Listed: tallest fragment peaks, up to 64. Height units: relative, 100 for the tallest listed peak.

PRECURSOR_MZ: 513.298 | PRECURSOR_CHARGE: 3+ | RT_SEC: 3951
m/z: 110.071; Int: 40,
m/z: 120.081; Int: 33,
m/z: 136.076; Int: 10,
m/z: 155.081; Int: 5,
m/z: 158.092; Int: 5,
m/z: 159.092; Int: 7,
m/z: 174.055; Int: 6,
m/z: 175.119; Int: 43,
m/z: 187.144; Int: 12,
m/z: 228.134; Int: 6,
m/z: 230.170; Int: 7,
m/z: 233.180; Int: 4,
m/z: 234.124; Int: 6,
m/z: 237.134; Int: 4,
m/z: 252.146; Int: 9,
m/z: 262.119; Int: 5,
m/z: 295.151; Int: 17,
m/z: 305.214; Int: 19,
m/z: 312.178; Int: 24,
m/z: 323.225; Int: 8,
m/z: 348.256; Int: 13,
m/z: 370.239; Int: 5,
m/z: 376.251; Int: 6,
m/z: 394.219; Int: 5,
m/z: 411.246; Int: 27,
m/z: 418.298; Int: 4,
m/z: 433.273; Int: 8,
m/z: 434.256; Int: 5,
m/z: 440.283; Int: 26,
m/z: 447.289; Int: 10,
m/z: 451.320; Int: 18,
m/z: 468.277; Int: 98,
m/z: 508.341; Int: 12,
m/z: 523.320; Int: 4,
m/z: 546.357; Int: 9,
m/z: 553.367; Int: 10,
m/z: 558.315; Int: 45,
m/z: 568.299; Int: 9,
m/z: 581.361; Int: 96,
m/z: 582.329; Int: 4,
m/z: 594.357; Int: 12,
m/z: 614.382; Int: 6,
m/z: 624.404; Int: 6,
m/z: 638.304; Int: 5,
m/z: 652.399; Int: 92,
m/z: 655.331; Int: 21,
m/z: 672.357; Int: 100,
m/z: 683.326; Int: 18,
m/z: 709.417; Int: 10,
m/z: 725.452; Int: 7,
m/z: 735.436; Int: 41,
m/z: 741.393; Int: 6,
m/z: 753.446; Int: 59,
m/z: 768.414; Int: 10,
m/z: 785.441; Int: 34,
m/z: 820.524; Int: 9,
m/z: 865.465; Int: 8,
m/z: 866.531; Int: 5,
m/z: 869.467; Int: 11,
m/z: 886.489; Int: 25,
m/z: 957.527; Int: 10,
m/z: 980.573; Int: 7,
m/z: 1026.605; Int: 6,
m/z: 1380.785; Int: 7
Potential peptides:
1) [TMTpro]-YLATLNFVHR (secure, 99%)
Bond coverage: 9 of 9
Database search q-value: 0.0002
Protein: Epithelial discoidin domain-containing receptor 1 (Ddr1, Q63474)
Species: Rattus norvegicus
Precursor neutral mass: 1536.872 Da
Residues the ladder does not order: none
Identified fragments: y1 = 175.12 | y2 = 312.18 | y3 = 411.25 | y4 = 558.32 | y5 = 672.36 | y6 = 785.44 | y7 = 886.49 | y8 = 957.53 | b1 = 468.28 | b2 = 581.36 | b3 = 652.40 | b4 = 753.45 | b5 = 866.53 | b6 = 980.57 | y1-NH3 = 158.09 | y2-NH3 = 295.15 | y3-NH3 = 394.22 | y5-NH3 = 655.33 | y6-NH3 = 768.41 | y7-NH3 = 869.47 | b4-H2O = 735.44 | a1 = 440.28 | a2 = 553.37 | a3 = 624.40 | a4 = 725.45 | int. LN = 228.13 | int. NF-CO = 234.12 | int. VH = 237.13 | int. NF = 262.12 | Imm-H = 110.07 | Imm-F = 120.08 | Imm-Y = 136.08 | cleaved tag = 305.21

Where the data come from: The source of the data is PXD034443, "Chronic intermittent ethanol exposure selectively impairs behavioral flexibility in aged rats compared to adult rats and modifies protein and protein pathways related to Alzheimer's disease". This one is from Rattus norvegicus. Sample details: material: hippocampus; time: aged (70 weeks old at start); tmt mix: ethanol gavage and water gavage rats; fraction: 20. Protein digestion was performed with trypsin. The spectra were recorded on Q Exactive HF.